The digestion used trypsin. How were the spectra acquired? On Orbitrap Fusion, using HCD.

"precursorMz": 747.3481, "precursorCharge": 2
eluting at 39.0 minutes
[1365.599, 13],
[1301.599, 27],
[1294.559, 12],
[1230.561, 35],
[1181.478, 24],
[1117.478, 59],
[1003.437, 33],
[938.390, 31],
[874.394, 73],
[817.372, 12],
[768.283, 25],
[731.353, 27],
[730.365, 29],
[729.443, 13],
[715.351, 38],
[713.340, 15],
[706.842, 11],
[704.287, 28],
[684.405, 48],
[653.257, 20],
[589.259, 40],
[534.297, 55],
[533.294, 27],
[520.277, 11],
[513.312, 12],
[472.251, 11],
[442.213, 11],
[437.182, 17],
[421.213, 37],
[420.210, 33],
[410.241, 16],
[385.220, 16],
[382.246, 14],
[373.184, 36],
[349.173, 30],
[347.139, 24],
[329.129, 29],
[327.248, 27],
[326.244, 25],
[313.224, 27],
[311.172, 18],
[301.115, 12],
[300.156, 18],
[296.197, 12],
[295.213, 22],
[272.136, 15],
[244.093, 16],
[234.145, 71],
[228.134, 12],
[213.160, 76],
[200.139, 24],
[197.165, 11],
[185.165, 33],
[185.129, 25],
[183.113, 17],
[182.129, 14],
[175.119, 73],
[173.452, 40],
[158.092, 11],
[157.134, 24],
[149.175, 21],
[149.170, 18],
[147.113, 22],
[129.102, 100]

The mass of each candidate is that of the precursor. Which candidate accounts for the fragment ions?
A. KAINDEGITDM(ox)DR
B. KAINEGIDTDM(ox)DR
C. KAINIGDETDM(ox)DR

B; KAINEGIDTDM(ox)DR.

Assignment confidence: very strong, 99%
Matched peaks: 175.119 is y1; 437.182 is y3; 653.257 is y5; 768.283 is y6; 938.390 is y8; 1181.478 is y10; 1294.559 is y11; 1365.599 is y12; 200.139 is b2; 313.224 is b3; 158.092 is y1-NH3; 272.136 is y2-H2O; 373.184 is y3-CH4SO; 589.259 is y5-CH4SO; 704.287 is y6-CH4SO; 817.372 is y7-CH4SO; 874.394 is y8-CH4SO; 1003.437 is y9-CH4SO; 1117.478 is y10-CH4SO; 1230.561 is y11-CH4SO; 1301.599 is y12-CH4SO; 182.129 is b2-H2O; 183.113 is b2-NH3; 295.213 is b3-H2O; 296.197 is b3-NH3; 410.241 is b4-NH3; 715.351 is prec-CH4SO++; 300.156 is internal EGI; 301.115 is internal NEG